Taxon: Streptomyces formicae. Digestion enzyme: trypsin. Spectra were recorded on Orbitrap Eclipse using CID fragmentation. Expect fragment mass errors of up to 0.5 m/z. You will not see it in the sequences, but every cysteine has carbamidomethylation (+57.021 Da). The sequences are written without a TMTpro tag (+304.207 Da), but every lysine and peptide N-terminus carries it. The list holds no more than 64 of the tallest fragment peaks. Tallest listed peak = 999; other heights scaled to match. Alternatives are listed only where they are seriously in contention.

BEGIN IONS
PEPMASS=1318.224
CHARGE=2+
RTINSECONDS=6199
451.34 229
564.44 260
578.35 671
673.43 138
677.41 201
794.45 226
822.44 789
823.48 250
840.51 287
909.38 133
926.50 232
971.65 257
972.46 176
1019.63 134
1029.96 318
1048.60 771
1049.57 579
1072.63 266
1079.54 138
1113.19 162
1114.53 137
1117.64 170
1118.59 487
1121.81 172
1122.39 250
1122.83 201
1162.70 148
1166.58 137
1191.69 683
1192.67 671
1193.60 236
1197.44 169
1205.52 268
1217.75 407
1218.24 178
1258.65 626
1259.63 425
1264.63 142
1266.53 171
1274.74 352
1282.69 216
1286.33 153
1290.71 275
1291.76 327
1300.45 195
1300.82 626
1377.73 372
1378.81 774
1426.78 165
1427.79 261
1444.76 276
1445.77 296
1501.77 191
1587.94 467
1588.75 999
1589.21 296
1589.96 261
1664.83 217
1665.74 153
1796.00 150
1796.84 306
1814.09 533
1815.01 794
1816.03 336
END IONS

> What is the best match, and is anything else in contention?
SGEPFPEPISVGYMYILK
Reliability: secure, 99%
Could also be: none in contention

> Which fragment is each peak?
822.44	b5+
1048.60	b7+
1191.69	y7+
578.35	b3+
1258.65	b9+
1049.57	b7+ M+1
1814.09	y13+
1587.94	y11+
1259.63	b9+ M+1
1377.73	y9+
1029.96	y15++
1445.77	b11+ M+1
840.51	y4+
1444.76	b11+
1290.71	y8+
564.44	y2+
971.65	y5+
823.48	b5+ M+1
451.34	y1+
794.45	a5+ or y11++
1664.83	b13+
677.41	y3+
1122.83	y17++
1501.77	b12+
972.46	y5+ M+1
1117.64	a8+ or y6-NH3+
1426.78	b11-H2O+
1665.74	b13+ M+1
1796.00	b14+ or y13-H2O+

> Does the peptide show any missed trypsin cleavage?
Missed sites: 0.

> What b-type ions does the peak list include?
b3, b5, b7, b9, b11, b12 and b13.